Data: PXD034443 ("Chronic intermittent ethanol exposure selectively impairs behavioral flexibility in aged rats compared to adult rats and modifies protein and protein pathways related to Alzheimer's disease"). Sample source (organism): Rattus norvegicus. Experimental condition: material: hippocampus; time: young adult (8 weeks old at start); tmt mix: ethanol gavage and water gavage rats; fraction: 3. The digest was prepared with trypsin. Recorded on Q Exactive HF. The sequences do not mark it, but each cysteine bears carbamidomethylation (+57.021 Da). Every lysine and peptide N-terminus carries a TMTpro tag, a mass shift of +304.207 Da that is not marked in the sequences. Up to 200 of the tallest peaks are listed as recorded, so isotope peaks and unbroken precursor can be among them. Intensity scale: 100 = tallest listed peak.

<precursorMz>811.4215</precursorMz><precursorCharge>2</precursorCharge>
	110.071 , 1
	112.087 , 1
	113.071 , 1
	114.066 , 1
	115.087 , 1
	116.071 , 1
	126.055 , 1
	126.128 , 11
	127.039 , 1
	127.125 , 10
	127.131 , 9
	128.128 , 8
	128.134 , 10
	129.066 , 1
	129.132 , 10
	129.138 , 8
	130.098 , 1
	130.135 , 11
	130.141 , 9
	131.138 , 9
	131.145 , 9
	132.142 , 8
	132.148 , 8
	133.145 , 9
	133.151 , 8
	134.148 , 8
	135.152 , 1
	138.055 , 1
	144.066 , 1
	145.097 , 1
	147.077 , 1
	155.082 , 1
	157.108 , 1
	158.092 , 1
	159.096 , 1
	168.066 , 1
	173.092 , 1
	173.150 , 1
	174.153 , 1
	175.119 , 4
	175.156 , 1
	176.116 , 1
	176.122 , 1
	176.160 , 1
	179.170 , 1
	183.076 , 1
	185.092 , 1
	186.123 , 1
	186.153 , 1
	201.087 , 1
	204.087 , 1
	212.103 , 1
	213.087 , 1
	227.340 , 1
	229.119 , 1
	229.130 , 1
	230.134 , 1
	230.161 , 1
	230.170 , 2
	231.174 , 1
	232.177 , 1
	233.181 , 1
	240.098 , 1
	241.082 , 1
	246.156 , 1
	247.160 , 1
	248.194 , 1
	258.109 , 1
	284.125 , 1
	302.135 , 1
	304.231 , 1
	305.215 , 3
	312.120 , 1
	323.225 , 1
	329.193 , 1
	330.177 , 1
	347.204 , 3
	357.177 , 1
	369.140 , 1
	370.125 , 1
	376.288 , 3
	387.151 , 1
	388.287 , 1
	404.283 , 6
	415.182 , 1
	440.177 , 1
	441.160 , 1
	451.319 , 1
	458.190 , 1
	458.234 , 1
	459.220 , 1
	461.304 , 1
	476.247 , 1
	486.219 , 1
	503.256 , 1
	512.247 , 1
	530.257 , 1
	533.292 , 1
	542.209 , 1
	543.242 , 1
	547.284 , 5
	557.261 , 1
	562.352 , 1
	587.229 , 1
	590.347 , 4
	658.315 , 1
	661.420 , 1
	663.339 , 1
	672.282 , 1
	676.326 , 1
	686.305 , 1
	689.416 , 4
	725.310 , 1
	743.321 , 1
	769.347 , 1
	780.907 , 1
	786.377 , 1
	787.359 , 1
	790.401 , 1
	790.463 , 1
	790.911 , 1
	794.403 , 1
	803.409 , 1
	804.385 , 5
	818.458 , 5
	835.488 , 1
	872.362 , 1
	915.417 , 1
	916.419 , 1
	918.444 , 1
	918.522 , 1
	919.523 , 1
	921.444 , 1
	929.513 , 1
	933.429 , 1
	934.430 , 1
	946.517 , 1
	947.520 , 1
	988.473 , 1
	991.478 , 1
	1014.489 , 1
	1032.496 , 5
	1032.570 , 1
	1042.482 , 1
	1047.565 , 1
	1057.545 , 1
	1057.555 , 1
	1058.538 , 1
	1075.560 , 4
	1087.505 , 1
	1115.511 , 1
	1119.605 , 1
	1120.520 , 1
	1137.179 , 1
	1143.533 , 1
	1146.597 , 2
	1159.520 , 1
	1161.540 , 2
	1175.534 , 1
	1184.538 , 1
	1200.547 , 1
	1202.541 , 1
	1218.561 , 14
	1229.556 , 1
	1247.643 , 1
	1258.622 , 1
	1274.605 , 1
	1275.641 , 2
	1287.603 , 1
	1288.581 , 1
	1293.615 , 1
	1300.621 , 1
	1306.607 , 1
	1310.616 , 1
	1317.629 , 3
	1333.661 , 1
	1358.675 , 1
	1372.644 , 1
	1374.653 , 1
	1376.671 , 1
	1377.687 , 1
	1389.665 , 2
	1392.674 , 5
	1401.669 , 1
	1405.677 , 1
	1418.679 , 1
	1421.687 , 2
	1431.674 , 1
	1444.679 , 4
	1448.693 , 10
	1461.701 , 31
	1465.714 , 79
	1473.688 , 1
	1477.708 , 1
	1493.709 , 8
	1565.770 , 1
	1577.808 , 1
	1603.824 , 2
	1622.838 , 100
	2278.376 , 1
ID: VGEVEQEAETAR (prob. 99%)
Modifications: only the fixed ones
Backbone bonds with an ion: 11 of 11
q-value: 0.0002
Protein match: PTPRF interacting protein alpha 2 (Ppfia2, A0A8I6AM56)
Organism: Rattus norvegicus
Measured neutral mass: 1620.828 Da
Order taken from the database: none
Peak annotations: {"175.119": "y1", "246.156": "y2", "347.204": "y3", "476.247": "y4", "547.284": "y5", "676.326": "y6", "804.385": "y7", "933.429": "y8", "1032.496": "y9", "1161.540": "y10", "1218.561": "y11", "404.283": "b1", "461.304": "b2", "590.347": "b3", "689.416": "b4", "818.458": "b5", "946.517": "b6", "1075.560": "b7", "1146.597": "b8", "1275.641": "b9", "157.108": "y1-H2O", "158.092": "y1-NH3", "229.130": "y2-NH3", "329.193": "y3-H2O", "330.177": "y3-NH3", "458.234": "y4-H2O", "459.220": "y4-NH3", "530.257": "y5-NH3", "658.315": "y6-H2O", "786.377": "y7-H2O", "787.359": "y7-NH3", "915.417": "y8-H2O", "1014.489": "y9-H2O", "1143.533": "y10-H2O", "1200.547": "y11-H2O", "1057.545": "b7-H2O", "1058.538": "b7-NH3", "1258.622": "b9-NH3", "1358.675": "b10-H2O", "376.288": "a1", "562.352": "a3", "661.420": "a4", "790.463": "a5", "918.522": "a6", "1047.565": "a7", "1247.643": "a9", "284.125": "internal AET-H2O", "302.135": "internal AET", "357.177": "internal VEQ", "369.140": "internal EQE-H2O", "387.151": "internal EQE", "415.182": "internal GEVE", "458.190": "internal EQEA", "486.219": "internal EVEQ", "112.087": "R-NH3 immonium", "305.215": "cleaved tag", "126.128": "reporter ion", "127.125": "reporter ion", "127.131": "reporter ion", "128.128": "reporter ion", "128.134": "reporter ion", "129.132": "reporter ion", "129.138": "reporter ion", "130.135": "reporter ion", "130.141": "reporter ion", "131.138": "reporter ion", "131.145": "reporter ion", "132.142": "reporter ion", "132.148": "reporter ion", "133.145": "reporter ion", "133.151": "reporter ion", "134.148": "reporter ion", "135.152": "reporter ion", "159.096": "y1-NH3 iso1", "176.122": "y1 iso1", "230.134": "y2-NH3 iso1", "247.160": "y2 iso1", "916.419": "y8-H2O iso1", "919.523": "a6 iso1", "934.430": "y8 iso1", "947.520": "b6 iso1"}